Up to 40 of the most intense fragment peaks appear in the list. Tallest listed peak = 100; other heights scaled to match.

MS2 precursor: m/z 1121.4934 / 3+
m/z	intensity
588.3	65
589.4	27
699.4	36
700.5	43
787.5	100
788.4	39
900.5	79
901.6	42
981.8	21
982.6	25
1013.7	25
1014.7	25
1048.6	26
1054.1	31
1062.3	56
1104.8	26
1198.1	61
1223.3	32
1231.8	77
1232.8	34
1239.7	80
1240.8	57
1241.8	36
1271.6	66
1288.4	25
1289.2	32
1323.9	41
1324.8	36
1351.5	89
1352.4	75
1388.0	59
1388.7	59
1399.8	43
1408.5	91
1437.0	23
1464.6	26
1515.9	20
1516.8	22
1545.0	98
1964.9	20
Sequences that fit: not identified
Precursor neutral mass: 3361.458 Da

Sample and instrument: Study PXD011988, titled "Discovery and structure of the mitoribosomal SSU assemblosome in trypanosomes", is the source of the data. The sample material stems from Trypanosoma brucei brucei TREU927. The sample: strain: TREU927; material: affinity-purified mitoribosomal small subunit assembly intermediate. Cleaved with trypsin. Data were collected on LTQ Orbitrap Elite. Fragment masses are of low resolution, good to about 0.5 m/z.